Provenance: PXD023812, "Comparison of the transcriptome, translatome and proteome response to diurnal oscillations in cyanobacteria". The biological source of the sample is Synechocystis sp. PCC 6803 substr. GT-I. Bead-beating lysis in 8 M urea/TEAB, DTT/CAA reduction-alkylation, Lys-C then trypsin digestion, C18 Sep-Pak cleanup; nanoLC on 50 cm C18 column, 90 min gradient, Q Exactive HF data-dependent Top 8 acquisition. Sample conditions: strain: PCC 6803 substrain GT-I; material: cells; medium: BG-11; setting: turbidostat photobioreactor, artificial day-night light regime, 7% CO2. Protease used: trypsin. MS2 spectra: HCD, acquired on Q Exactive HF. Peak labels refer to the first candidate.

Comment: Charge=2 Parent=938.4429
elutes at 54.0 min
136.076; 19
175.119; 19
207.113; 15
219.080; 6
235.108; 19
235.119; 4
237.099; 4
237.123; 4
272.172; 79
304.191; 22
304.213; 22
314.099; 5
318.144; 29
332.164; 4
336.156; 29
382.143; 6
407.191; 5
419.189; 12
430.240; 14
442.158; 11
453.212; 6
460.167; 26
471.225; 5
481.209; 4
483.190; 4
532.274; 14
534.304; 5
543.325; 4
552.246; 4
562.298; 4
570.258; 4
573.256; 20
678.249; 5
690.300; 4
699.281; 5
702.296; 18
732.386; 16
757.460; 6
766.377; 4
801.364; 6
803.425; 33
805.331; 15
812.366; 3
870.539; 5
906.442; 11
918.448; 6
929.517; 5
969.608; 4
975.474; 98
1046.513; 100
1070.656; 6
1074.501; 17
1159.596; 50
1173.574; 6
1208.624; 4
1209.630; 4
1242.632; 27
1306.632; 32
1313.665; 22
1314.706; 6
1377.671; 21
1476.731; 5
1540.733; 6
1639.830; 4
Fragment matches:
- 136.076: imm(Y)
- 175.119: y1
- 207.113: a2
- 219.080: int(AM(+15.99))
- 235.108: b2
- 318.144: b3-H2O
- 332.164: int(AM(+15.99)L)
- 336.156: b3
- 382.143: int(YAM(+15.99))
- 407.191: int(ATYA)
- 419.189: y3
- 481.209: b4-H2O
- 483.190: int(TYAM(+15.99))
- 532.274: y4
- 552.246: b5-H2O
- 570.258: b5
- 699.281: b6-H2O
- 732.386: y6
- 766.377: b7-CH4SO
- 803.425: y7
- 812.366: b7-H2O
- 906.442: parent-CH4SO(2+)
- 918.448: y8
- 975.474: y9
- 1046.513: y10
- 1159.596: y11
- 1242.632: y12-CH4SO
- 1306.632: y12
- 1313.665: y13-CH4SO
- 1377.671: y13
- 1476.731: y14-CH4SO
- 1540.733: y14
Peptide: YATYAM(+15.99)LAGDASILDER (confidence 0.99)
Theoretical neutral mass: 1874.8720 Da | Error: -0.4 ppm | Bonds covered: 13 of 16 | Source protein: Allophycocyanin beta chain (apcB, Q01952) | Position in protein: 91-107 | Taxon: Synechocystis sp. | Measured neutral mass: 1874.871 Da